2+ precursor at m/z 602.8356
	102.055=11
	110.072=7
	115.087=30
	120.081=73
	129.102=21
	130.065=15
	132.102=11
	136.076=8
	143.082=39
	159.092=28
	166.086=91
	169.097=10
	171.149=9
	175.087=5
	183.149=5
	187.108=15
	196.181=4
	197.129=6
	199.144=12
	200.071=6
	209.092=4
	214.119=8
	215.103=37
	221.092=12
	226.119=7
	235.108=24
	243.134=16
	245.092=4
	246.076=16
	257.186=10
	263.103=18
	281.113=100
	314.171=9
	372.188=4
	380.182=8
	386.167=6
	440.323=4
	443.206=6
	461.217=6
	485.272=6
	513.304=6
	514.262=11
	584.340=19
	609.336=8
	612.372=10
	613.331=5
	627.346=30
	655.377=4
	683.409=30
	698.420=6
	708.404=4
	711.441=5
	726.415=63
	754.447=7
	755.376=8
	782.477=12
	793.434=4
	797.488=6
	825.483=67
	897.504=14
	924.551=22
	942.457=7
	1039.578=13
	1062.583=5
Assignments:
m/z 166.086: y1+
m/z 281.113: y2+
m/z 380.182: y3+
m/z 1062.583: y10+
m/z 143.082: b2+
m/z 214.119: b3+
m/z 386.167: b5+
m/z 514.262: b6+
m/z 627.346: b7+
m/z 726.415: b8+
m/z 825.483: b9+
m/z 924.551: b10+
m/z 1039.578: b11+
m/z 263.103: y2-H2O+
m/z 609.336: b7-H2O+
m/z 708.404: b8-H2O+
m/z 115.087: a2+
m/z 698.420: a8+
m/z 797.488: a9+
m/z 171.149: internal-VV-CO
m/z 187.108: internal-VD-CO
m/z 199.144: internal-VV
m/z 215.103: internal-VD
m/z 314.171: internal-VVD
m/z 372.188: internal-AGDK
m/z 440.323: internal-KLVV
m/z 120.081: imm F
Assignment: AAAGDKLVVVDF - 0.99
Modifications: none
Molecular formula: C55H89N13O17
Calculated monoisotopic mass: 1203.6499 Da
Precursor error: +5.6 ppm
Explained intensity: 65%
Cleavages seen: 9 of 11
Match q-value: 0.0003
Protein: Thioredoxin (Txn, P10639)
Protein positions: 16-27
Protein's organism: Mus musculus
Stretches of unproven order: G4-D5

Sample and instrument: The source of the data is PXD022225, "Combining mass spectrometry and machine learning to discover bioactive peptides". The sample was obtained from Mus musculus. The sample: material: brain; strain: C57BL/KS; genotype: Lepr db/+; health: lean control; time: age 15 weeks. These peptides were analyzed without prior protease digestion. The method of fragmentation was HCD.